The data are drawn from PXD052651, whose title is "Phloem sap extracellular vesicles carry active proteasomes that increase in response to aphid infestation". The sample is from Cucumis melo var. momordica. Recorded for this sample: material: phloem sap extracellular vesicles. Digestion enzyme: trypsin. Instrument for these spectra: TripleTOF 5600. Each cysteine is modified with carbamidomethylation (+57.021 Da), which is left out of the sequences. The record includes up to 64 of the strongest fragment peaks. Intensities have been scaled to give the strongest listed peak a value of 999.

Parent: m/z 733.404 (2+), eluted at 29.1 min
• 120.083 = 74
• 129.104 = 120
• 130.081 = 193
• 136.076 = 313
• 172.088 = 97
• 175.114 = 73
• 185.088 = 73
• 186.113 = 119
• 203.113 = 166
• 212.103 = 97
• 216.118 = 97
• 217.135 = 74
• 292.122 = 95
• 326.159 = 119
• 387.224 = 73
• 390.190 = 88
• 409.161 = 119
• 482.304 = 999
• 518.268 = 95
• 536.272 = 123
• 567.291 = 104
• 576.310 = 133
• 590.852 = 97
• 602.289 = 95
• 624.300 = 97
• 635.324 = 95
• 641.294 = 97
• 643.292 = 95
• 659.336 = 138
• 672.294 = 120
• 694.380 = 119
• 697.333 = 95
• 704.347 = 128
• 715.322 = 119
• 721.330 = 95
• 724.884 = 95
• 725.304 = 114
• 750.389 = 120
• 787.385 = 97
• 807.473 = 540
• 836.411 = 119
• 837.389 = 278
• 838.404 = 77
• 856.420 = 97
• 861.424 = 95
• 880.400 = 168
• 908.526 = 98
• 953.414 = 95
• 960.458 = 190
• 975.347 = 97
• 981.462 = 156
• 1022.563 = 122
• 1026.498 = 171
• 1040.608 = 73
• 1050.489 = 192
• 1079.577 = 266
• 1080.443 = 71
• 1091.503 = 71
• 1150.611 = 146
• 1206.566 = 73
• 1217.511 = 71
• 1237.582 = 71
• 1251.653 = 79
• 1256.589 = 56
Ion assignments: y_4 (482.304), y_7 (807.473), y_8 (908.526), y_9 (1022.563), y_10 (1079.577), y_11 (1150.611), y_12 (1251.653), b_4 (387.224), b_7 (659.336), y_11-NH3^2 (567.291), precursor-NH3^2 (724.884)
Matches: {"LTTAGNTPLDPPIR": "99%"}
Modified residues: none
Calculated monoisotopic mass: 1464.7936 Da
Explained intensity: 30%
Bond coverage: 7 of 13
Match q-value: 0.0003
Protein match: Dipeptidyl aminopeptidase 4 isoform X1 (E5676_scaffold376G00460, A0A5A7TMG1)
Protein positions: 446-459
Neutral mass: 1464.793 Da